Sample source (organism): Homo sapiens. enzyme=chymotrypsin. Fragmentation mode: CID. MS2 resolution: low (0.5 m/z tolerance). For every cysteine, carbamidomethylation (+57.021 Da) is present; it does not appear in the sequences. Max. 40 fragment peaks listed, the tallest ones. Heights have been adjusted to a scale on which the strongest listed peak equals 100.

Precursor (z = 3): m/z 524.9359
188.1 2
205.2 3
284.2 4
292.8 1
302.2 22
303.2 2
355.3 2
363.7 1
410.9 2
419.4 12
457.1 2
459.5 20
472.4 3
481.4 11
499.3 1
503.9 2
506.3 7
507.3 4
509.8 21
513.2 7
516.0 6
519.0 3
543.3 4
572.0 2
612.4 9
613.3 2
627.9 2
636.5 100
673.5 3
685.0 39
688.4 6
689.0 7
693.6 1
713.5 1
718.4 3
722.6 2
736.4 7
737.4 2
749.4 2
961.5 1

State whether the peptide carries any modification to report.
No modification to report.

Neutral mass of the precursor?
1571.786 Da, found by subtracting 1.00728 from the m/z and multiplying the difference by 3.

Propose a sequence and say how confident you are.
NLRDIPQPHAEPW, firm

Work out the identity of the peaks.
{"y_1": 205.2, "y_2-H2O": 284.2, "y_2": 302.2, "b_6^2": 355.3, "b_7^2": 419.4, "y_8-H2O^2": 472.4, "y_8^2": 481.4, "b_4": 499.3, "b_5": 612.4, "b_5 13C": 613.3, "b_11^2": 636.5, "y_11^2": 673.5, "b_12^2": 685.0, "y_6-H2O": 718.4, "y_6": 736.4, "y_6 13C": 737.4, "y_8": 961.5}

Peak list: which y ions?
y1, y2, y6, y8 and y11.

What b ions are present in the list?
b4, b5, b6, b7, b11 and b12.

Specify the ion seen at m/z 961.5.
m/z 961.5: y_8, the last 8 residues (PQPHAEPW), charge 1+.

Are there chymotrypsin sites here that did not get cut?
n = 1; after L2.